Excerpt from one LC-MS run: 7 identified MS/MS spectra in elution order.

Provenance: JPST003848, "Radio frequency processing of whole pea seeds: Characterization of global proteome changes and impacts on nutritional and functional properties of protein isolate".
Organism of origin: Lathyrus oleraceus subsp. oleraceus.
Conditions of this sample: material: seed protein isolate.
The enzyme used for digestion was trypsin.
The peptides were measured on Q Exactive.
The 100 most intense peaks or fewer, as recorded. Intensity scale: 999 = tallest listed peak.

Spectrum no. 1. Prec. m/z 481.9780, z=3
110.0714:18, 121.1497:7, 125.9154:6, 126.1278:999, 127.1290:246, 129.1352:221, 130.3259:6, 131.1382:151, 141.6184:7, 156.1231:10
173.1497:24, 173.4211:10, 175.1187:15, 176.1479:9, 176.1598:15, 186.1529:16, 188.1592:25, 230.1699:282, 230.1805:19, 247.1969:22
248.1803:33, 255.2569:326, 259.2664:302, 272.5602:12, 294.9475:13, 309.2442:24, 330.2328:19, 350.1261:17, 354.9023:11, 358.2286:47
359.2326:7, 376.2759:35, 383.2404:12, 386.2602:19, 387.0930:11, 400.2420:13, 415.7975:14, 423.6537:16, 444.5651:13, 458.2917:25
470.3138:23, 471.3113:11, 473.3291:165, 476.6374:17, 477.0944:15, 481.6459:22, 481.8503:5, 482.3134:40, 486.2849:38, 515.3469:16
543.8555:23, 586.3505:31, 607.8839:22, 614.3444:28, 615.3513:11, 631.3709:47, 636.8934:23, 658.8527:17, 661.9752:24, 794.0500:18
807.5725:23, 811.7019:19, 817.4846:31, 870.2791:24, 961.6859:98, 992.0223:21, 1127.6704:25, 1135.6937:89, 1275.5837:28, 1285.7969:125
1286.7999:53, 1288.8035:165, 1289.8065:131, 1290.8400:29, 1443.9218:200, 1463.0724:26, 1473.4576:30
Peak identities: 376.2759 y1, 473.3291 y2, 415.7975 y3²⁺, 515.3469 y5²⁺, 543.8555 y6²⁺, 358.2286 b1, 486.2849 b3, 614.3444 b4, 471.3113 y4-NH3²⁺, 330.2328 a1, 458.2917 a3, 586.3505 a4, 1443.9218 p, 230.1699 whole tag, 126.1278 reporter, 127.1290 reporter, 129.1352 reporter, 131.1382 reporter, 359.2326 b1 isotope, 615.3513 b4 isotope
Best candidate: [TMT6plex]-QGAQK[TMT6plex]PK[TMT6plex] - 90%

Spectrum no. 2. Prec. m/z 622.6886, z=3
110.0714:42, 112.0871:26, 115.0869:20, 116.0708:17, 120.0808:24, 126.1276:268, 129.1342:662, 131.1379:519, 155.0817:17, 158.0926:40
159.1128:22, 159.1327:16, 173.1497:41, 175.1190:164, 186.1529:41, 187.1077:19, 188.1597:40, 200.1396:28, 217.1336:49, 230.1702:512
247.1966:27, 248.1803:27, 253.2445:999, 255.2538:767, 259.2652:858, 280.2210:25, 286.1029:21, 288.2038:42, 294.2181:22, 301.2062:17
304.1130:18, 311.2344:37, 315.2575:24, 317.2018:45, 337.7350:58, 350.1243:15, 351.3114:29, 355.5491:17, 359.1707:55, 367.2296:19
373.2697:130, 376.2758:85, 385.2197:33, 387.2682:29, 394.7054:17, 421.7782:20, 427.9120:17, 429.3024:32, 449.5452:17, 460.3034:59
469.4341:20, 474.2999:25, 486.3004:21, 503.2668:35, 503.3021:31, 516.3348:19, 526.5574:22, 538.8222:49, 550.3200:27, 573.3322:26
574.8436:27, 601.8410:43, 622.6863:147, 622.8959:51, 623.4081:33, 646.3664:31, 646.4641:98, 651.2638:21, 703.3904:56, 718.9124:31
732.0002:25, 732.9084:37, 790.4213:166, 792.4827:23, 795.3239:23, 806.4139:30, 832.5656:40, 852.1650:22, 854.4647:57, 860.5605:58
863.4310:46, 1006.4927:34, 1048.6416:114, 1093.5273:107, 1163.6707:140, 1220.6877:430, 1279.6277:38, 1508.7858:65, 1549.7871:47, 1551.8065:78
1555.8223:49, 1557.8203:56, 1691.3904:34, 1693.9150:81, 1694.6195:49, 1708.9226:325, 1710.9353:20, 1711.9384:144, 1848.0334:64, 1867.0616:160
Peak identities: 175.1190 y1, 288.2038 y2, 646.3664 y5, 703.3904 y6, 790.4213 y7, 1006.4927 y9, 1093.5273 y10, 1279.6277 y12, 294.2181 b1²⁺, 337.7350 b2²⁺, 387.2682 b3²⁺, 860.5605 b4, 474.2999 b5²⁺, 538.8222 b6²⁺, 1163.6707 b7, 1220.6877 b8, 732.9084 b10²⁺, 158.0926 y1-NH3, 385.2197 y3-NH3, 421.7782 b4-H2O²⁺, 573.3322 b7-H2O²⁺, 601.8410 b8-H2O²⁺, 646.4641 a2, 832.5656 a4, 622.6863 p³⁺, 286.1029 internal SSE-H2O, 304.1130 internal SSE, 359.1707 internal PFN, 112.0871 imm(R-NH3), 120.0808 imm(F), 230.1702 whole tag, 126.1276 reporter, 129.1342 reporter, 131.1379 reporter
Best candidate: [TMT6plex]-K[TMT6plex]SVSSESGPFNLR - 99%

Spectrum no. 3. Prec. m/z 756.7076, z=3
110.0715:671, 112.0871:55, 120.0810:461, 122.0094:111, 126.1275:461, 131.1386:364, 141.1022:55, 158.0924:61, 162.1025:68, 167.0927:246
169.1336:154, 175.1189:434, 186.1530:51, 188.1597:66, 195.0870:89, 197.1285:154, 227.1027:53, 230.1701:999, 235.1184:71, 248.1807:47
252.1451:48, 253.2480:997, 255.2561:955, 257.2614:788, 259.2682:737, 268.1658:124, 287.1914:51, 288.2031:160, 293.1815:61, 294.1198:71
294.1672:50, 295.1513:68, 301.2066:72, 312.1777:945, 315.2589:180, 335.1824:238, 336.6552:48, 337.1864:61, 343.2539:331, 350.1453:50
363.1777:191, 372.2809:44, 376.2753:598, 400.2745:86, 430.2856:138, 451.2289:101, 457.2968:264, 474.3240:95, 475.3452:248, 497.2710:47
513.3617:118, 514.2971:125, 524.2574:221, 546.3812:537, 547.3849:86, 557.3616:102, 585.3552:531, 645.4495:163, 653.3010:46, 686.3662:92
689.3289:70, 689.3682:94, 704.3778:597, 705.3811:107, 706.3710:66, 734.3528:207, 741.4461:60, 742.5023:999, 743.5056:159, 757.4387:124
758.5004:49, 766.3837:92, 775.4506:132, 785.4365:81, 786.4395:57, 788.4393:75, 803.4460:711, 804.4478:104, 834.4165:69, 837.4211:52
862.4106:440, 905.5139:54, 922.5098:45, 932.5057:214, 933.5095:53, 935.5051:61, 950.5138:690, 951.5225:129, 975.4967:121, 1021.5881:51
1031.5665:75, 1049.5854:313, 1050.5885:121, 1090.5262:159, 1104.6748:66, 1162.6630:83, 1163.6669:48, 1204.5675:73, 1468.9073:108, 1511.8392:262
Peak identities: 175.1189 y1, 312.1777 y2, 524.2574 y4, 653.3010 y5, 766.3837 y6, 837.4211 y7, 343.2539 b1, 457.2968 b2, 585.3552 b3, 734.3528 b4, 862.4106 b5, 975.4967 b6, 1090.5262 b7, 1204.5675 b8, 158.0924 y1-NH3, 294.1672 y2-H2O, 295.1513 y2-NH3, 315.2589 a1, 557.3616 a3, 834.4165 a5, 350.1453 internal PDH, 110.0715 imm(H), 112.0871 imm(R-NH3), 230.1701 whole tag, 126.1275 reporter, 131.1386 reporter
Best candidate: [+229.1629]-LNQC[+45.9877]QLDNINALEPDHR - 90%
Likely interfering peptide: [TMT6plex]-LSSGDVFVIPAGHPVSVK[TMT6plex] (3+), giving 376.2753 y1, 430.2856 b2, 475.3452 y2, 689.3682 b5, 758.5004 y5, 788.4393 b6, 935.5051 b7

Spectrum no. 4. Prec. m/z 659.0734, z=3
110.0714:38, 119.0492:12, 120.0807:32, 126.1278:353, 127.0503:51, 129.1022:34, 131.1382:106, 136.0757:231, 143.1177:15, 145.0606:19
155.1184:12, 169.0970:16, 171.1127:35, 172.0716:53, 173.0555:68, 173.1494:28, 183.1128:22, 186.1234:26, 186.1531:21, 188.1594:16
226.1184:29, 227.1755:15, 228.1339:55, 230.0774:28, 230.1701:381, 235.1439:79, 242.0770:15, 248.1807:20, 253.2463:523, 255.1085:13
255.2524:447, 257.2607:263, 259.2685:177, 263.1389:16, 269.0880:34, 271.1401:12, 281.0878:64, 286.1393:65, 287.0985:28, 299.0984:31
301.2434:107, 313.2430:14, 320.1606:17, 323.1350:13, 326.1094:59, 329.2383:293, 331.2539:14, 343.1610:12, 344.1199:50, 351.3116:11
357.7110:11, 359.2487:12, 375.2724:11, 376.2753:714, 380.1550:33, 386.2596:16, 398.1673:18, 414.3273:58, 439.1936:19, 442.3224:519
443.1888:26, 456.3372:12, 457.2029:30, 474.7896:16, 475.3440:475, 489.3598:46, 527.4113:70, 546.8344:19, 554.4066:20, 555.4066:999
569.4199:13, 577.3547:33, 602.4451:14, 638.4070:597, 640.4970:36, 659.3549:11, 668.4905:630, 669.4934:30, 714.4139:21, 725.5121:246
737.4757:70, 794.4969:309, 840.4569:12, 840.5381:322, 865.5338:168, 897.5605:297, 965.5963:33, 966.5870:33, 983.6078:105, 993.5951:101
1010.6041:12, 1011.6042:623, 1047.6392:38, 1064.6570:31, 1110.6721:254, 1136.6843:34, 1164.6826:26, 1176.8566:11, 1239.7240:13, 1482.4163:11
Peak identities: 376.2753 y1, 475.3440 y2, 638.4070 y3, 737.4757 y4, 794.4969 y5, 865.5338 y6, 329.2383 b1, 442.3224 b2, 555.4066 b3, 668.4905 b4, 725.5121 b5, 840.5381 b6, 897.5605 b7, 1011.6042 b8, 1110.6721 b9, 359.2487 y1-NH3, 993.5951 b8-H2O, 1164.6826 b10-NH3, 301.2434 a1, 414.3273 a2, 527.4113 a3, 640.4970 a4, 983.6078 a8, 143.1177 internal LG-CO, 145.0606 internal GD-CO, 171.1127 internal LG, 172.0716 internal GN, 173.0555 internal GD, 227.1755 internal II, 228.1339 internal VAG, 230.0774 internal GDG, 235.1439 internal VY-CO, 263.1389 internal VY, 271.1401 internal GNV, 286.1393 internal LGD, 287.0985 internal DGN, 320.1606 internal GVY, 343.1610 internal LGDG, 344.1199 internal GDGN, 136.0757 imm(Y), 230.1701 whole tag, 126.1278 reporter, 131.1382 reporter, 669.4934 b4 isotope
Best candidate: [TMT6plex]-VIILGDGNVAGVYVK[TMT6plex] - 99%

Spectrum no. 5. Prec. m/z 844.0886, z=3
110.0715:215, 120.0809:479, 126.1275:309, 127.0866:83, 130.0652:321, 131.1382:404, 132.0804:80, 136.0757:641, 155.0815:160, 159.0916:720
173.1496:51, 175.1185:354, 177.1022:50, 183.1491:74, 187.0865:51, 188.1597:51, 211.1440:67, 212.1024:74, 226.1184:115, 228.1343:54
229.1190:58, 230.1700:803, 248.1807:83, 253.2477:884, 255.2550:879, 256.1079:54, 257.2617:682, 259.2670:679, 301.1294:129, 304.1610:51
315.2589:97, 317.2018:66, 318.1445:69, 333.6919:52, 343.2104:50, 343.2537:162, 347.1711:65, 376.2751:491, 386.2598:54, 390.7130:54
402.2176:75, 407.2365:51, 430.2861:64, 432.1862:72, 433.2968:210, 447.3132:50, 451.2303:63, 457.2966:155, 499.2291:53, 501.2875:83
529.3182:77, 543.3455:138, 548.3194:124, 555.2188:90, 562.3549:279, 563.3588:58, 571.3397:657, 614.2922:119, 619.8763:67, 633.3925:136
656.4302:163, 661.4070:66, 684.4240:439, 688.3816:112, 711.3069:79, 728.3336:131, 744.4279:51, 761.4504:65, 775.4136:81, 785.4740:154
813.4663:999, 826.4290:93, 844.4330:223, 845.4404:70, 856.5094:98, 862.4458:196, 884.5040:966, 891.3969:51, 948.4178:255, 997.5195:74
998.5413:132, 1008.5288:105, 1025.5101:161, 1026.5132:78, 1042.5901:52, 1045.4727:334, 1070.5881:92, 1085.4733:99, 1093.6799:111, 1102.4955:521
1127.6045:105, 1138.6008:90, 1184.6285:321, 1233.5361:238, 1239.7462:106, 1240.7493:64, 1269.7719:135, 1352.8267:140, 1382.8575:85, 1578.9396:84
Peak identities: 175.1185 y1, 304.1610 y2, 451.2303 y3, 226.1184 y3²⁺, 614.2922 y4, 728.3336 y5, 891.3969 y6, 948.4178 y7, 1045.4727 y8, 1102.4955 y9, 1233.5361 y10, 343.2537 b1, 457.2966 b2, 571.3397 b3, 684.4240 b4, 813.4663 b5, 884.5040 b6, 1070.5881 b7, 1127.6045 b8, 1184.6285 b9, 711.3069 y5-NH3, 1085.4733 y9-NH3, 315.2589 a1, 543.3455 a3, 656.4302 a4, 785.4740 a5, 856.5094 a6, 1042.5901 a7, 127.0866 internal GP-CO, 155.0815 internal GP, 212.1024 internal GPG, 228.1343 internal NL, 301.1294 internal WGG, 318.1445 internal PGY, 432.1862 internal PGYN, 120.0809 imm(F), 136.0757 imm(Y), 159.0916 imm(W), 230.1700 whole tag, 126.1275 reporter, 131.1382 reporter
Best candidate: [TMT6plex]-INNLEAWGGLMGPGYNYFER - 99%

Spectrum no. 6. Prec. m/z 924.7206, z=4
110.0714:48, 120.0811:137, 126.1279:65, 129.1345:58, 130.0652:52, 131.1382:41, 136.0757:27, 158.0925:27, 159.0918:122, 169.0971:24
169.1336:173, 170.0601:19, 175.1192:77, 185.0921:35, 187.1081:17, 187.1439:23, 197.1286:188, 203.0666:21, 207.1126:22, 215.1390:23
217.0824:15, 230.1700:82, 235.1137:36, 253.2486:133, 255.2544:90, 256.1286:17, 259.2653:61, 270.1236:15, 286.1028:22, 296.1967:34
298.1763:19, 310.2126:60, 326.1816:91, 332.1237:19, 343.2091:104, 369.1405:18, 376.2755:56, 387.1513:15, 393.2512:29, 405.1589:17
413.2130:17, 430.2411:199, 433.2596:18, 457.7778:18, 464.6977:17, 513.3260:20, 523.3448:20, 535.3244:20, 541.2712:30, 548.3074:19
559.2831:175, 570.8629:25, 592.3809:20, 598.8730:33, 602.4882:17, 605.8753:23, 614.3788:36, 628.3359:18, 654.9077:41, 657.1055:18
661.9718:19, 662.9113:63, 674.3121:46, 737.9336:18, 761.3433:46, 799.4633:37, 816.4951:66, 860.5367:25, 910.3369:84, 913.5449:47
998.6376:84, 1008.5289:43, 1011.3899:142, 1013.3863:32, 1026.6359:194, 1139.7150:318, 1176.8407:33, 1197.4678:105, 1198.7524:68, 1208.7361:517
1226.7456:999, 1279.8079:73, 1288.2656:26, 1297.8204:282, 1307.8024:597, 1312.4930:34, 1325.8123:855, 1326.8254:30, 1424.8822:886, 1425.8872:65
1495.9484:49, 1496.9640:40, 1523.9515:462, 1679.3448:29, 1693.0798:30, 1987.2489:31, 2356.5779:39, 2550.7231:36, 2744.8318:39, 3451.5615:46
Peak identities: 175.1192 y1, 343.2091 y3, 430.2411 y4, 559.2831 y5, 674.3121 y6, 761.3433 y7, 910.3369 y8, 1011.3899 y9, 1197.4678 y10, 1312.4930 y11, 816.4951 b5, 913.5449 b6, 1026.6359 b7, 1139.7150 b8, 1226.7456 b9, 1325.8123 b10, 1424.8822 b11, 1523.9515 b12, 860.5367 b14²⁺, 158.0925 y1-NH3, 326.1816 y3-NH3, 413.2130 y4-NH3, 207.1126 y4-NH3²⁺, 541.2712 y5-H2O, 799.4633 b5-NH3, 1208.7361 b9-H2O, 1307.8024 b10-H2O, 998.6376 a7, 1198.7524 a9, 1297.8204 a10, 1495.9484 a12, 169.0971 internal PA, 169.1336 internal VP-CO, 185.0921 internal SP, 187.1081 internal SV, 187.1439 internal LT-CO, 197.1286 internal VP, 203.0666 internal DS, 215.1390 internal LT, 217.0824 internal TD, 256.1286 internal SPA, 296.1967 internal VVP, 310.2126 internal VPI, 405.1589 internal TTDS, 120.0811 imm(F), 136.0757 imm(Y), 159.0918 imm(W), 230.1700 whole tag, 126.1279 reporter, 129.1345 reporter, 131.1382 reporter, 1326.8254 b10 isotope, 1425.8872 b11 isotope, 1496.9640 a12 isotope
Best candidate: [+229.1629]-YRPAVPILSVVVPVLTTDSFDWTC[+45.9877]SDESPAR - 90%

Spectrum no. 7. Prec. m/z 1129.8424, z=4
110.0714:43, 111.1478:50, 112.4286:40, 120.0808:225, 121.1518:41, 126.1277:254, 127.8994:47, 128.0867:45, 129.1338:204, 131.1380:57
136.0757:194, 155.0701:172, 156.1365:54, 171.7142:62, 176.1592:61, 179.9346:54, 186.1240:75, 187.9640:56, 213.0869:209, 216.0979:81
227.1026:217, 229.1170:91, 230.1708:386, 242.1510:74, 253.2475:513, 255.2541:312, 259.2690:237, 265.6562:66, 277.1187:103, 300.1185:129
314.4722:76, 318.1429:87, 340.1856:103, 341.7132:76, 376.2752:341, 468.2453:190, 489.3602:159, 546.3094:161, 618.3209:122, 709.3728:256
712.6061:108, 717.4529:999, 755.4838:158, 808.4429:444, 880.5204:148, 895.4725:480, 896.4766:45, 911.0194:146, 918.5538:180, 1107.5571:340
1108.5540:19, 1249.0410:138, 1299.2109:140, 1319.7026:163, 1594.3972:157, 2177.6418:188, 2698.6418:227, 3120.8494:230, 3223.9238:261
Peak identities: 376.2752 y1, 489.3602 y2, 717.4529 y4, 880.5204 y5, 546.3094 b4, 709.3728 b5, 808.4429 b6, 895.4725 b7, 1107.5571 b9, 1319.7026 b11, 213.0869 internal PD, 216.0979 internal QS, 227.1026 internal PE, 229.1170 internal DL, 242.1510 internal LQ, 277.1187 internal FE, 300.1185 internal SPD, 318.1429 internal GYP, 340.1856 internal PEL, 468.2453 internal PELQ, 120.0808 imm(F), 136.0757 imm(Y), 230.1708 whole tag, 126.1277 reporter, 129.1338 reporter, 131.1380 reporter, 896.4766 b7 isotope, 1108.5540 b9 isotope
Best candidate: [TMT6plex]-AGTSYVSPDLVNVQSFFESVIVPELQSQDVNGYPMLK[TMT6plex] - 90%